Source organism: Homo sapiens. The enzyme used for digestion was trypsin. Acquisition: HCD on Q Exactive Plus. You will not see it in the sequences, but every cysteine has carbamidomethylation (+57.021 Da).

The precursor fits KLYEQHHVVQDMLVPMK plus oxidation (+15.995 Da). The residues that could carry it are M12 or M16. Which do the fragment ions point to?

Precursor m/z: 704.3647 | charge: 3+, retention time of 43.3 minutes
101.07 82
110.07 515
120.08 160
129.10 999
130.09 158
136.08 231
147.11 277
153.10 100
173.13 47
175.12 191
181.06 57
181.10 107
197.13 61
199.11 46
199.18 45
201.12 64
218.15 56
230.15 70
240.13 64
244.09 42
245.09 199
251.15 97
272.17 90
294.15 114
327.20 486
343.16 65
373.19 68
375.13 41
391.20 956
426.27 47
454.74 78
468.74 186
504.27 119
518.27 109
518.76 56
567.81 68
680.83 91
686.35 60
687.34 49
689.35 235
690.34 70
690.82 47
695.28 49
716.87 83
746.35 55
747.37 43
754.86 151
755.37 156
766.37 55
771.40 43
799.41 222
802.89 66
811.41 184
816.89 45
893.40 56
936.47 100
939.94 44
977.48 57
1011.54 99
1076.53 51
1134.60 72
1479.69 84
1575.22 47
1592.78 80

What is seen for y2 at 294.15, b12++ at 754.86 and b13++ at 811.41 fits M16 and does not fit M12. Assigned site M16: KLYEQHHVVQDMLVPM(+15.99)K.

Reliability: very strong, 99%
Peaks accounted for:
147.11	y1
294.15	y2
391.20	y3
977.48	y8
1076.53	y9
799.41	b6
936.47	b7
468.74	b7++
518.27	b8++
1134.60	b9
567.81	b9++
689.35	b11++
754.86	b12++
811.41	b13++
129.10	y1-H2O
130.09	y1-NH3
230.15	y2-CH4SO
327.20	y3-CH4SO
373.19	y3-H2O
426.27	y4-CH4SO
680.83	b11-NH3++
746.35	b12-NH3++
802.89	b13-NH3++
197.13	internal VP
244.09	internal QD
245.09	internal PM(+15.99)
343.16	internal VQD
375.13	internal QDM
101.07	imm(Q)
110.07	imm(H)
136.08	imm(Y)
755.37	b12++ isotope